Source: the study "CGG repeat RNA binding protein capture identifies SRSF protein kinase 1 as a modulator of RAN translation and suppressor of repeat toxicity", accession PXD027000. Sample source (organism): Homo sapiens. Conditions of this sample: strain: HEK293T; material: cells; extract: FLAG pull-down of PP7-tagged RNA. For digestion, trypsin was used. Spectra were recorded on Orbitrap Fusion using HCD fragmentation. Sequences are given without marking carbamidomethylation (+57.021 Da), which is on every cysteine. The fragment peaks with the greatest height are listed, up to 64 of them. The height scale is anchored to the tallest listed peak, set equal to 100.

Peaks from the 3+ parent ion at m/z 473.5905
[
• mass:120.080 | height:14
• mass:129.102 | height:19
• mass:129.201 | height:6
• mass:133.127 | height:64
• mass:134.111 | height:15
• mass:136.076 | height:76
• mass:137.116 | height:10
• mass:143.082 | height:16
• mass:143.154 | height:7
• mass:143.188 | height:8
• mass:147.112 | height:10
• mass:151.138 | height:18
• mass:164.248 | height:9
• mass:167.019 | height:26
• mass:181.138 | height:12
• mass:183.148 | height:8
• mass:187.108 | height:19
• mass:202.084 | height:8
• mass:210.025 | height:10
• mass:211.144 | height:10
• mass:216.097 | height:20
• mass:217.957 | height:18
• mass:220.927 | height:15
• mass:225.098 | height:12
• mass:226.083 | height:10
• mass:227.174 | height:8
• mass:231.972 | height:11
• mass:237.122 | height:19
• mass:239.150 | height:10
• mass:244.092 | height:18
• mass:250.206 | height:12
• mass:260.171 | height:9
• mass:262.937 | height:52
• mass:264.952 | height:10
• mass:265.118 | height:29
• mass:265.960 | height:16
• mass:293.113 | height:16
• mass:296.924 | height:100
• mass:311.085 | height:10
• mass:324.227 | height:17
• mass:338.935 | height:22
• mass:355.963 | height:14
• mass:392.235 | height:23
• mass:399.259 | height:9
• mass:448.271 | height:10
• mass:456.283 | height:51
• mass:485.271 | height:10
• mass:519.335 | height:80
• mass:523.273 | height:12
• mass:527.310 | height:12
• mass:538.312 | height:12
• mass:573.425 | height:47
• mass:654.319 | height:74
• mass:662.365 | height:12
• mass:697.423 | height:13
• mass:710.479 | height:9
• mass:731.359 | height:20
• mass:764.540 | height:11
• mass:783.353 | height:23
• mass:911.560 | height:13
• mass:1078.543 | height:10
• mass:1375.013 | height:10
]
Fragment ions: 151.138 y1; 250.206 y2; 573.425 y5; 710.479 y6; 399.259 y7++; 911.560 y8; 456.283 y8++; 244.092 b2; 133.127 y1-H2O; 134.111 y1-NH3; 226.083 b2-H2O; 216.097 a2; 324.227 internal-PLL; 136.076 imm Y
Sequence: NETYNSHPLLVK(+4.03)
Reliability: 99%
Modified residues: a SILAC label on K12 | Formula: C63H95[2H]4N17O20 | Calculated mass: 1417.7503 Da | Mass error: -0.5 ppm | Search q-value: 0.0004 | From protein: THO complex subunit 2 (THOC2, Q8NI27) | Residues: 529-540